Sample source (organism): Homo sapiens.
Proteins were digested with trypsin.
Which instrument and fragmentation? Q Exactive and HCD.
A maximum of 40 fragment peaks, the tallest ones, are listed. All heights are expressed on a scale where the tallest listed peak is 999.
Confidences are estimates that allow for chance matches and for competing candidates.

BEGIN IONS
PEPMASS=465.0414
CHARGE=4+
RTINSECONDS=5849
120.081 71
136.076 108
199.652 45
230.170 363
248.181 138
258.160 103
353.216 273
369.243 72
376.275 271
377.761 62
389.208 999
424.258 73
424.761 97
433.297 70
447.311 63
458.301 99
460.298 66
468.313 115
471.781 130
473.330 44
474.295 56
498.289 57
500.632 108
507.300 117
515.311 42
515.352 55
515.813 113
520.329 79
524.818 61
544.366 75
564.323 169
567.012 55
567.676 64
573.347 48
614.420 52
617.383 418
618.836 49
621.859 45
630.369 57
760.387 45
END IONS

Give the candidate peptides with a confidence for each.
(+229.16)-RVLNTEANVVRK(+229.16)
How sure: 99%

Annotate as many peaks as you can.
376.275 y1
458.301 y6++
573.347 y8++
630.369 y9++
471.781 b6++
507.300 b7++
564.323 b8++
515.352 y2-NH3
614.420 y3-NH3
621.859 y9-NH3++
468.313 b2-NH3
230.170 cleaved tag

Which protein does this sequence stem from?
Sulfhydryl oxidase 1 (QSOX1, O00391), residues 217 to 228.

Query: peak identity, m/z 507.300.
The peak at m/z 507.300 is b7++: the first 7 residues (RVLNTEA), charge 2+.